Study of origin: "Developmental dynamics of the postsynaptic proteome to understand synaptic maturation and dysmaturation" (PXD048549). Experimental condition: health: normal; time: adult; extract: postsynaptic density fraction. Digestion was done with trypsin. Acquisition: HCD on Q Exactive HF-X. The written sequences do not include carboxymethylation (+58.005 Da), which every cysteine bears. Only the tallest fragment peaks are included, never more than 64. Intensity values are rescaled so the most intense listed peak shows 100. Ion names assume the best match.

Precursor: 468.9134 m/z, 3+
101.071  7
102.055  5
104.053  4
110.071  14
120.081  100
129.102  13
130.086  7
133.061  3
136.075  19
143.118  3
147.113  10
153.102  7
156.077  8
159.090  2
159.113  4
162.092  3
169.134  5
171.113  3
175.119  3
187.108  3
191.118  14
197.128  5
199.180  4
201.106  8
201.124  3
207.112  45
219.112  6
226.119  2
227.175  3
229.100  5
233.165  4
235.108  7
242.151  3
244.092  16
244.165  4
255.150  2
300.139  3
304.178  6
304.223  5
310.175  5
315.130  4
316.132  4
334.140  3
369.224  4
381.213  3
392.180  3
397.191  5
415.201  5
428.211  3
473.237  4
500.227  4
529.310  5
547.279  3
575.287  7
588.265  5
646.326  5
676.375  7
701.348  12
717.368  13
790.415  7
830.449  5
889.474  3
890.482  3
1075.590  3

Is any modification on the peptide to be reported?
Modifications to report: none.

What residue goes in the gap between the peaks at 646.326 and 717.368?
They sit 71.042 apart, and that matches alanine (A) (residue mass 71.037).

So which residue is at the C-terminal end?
Lysine, K.

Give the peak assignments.
147.113 = y1, 381.213 = y3, 646.326 = y6, 717.368 = y7, 219.112 = b2, 334.140 = b3, 575.287 = b5, 129.102 = y1-H2O, 130.086 = y1-NH3, 201.124 = y2-NH3, 316.132 = b3-H2O, 191.118 = a2, 199.180 = LI-CO internal, 207.112 = YA-CO internal, 227.175 = LI internal, 235.108 = YA internal, 242.151 = QL internal, 244.092 = DQ internal, 315.130 = ADQ internal, 428.211 = ADQL internal, 101.071 = immonium Q, 110.071 = immonium H, 120.081 = immonium F, 136.075 = immonium Y

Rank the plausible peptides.
FADQLIAAGHYAK
Match probability: 99%

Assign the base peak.
mz=120.081; ion=immonium F; description=the immonium ion of phenylalanine